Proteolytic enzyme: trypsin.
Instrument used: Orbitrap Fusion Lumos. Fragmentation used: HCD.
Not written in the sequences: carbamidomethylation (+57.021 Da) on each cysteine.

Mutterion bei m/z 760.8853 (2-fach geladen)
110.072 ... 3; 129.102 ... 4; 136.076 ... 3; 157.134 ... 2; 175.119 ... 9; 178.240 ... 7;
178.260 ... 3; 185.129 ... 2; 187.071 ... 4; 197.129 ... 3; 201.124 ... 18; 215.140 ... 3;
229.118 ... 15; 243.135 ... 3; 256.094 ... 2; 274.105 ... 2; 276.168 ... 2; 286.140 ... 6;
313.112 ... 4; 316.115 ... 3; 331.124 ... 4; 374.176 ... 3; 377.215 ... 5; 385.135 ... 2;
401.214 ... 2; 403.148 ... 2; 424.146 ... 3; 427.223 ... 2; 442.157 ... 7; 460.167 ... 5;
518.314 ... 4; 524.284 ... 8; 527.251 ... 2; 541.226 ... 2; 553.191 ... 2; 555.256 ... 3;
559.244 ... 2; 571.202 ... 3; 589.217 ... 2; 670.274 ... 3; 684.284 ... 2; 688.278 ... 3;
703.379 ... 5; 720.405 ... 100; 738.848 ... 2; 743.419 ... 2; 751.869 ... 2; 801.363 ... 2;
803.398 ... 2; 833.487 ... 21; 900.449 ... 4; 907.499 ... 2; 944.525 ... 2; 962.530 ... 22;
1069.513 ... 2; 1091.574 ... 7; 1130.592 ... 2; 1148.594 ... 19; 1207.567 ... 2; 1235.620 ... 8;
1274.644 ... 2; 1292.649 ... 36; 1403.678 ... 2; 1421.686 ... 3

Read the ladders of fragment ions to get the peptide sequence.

For the precursor at m/z 760.8853 in charge state 2+, the neutral mass is 1519.756 Da.

Reading from the C-terminal end, the y series starts at water plus a proton (19.018):
y1 175.119: +156.101 = R
y2 276.168: +101.049 = T
y3 377.215: +101.047 = T
y4 524.284: +147.069 = F
y6 720.405: +196.121 = tentatively P + V, order unknown
y7 833.487: +113.082 = L/I
y8 962.530: +129.043 = E
y9 1091.574: +129.044 = E
y10 1148.594: +57.020 = G
y11 1235.620: +87.026 = S
y12 1292.649: +57.029 = G
y13 1421.686: +129.037 = E
Delta mass, final y ion to intact peptide (MH+): 99.08 = V

The b series goes from the N-terminus, and its starting value is a proton (1.007):
b2 229.118: +228.111 = tentatively D + L/I, or E + V, or M + P, order unknown
b3 286.140: +57.022 = G
b ion 688.278: +402.138 = a gap, left open
b ion 801.363: +113.085 = L/I

That gives VEGSGEEL[196.121 Da]FTTR; these steps do not settle the rest. Mass does not tell L from I, so L stands for either.

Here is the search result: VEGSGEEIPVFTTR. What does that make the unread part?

196.121 Da is PV, whose residues add up to 196.121.
Its calculated mass is 1519.752 Da, and the precursor gives 1519.756.

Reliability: 99%
Ion assignments:
y1	175.119
internal-EG	187.071
internal-PV	197.129
a2	201.124
internal-EI-CO	215.140
b2	229.118
internal-EI	243.135
internal-EGS-H2O	256.094
internal-EGS	274.105
y2	276.168
b3	286.140
internal-GEE	316.115
internal-EGSG	331.124
y3	377.215
internal-SGEE	403.148
y4	524.284
b6-H2O	541.226
b7-H2O	670.274
b7	688.278
y6-NH3	703.379
y6	720.405
b8	801.363
y7	833.487
y8-H2O	944.525
y8	962.530
y9	1091.574
y10-H2O	1130.592
y10	1148.594
y11	1235.620
y12-H2O	1274.644
y12	1292.649
y13-H2O	1403.678
y13	1421.686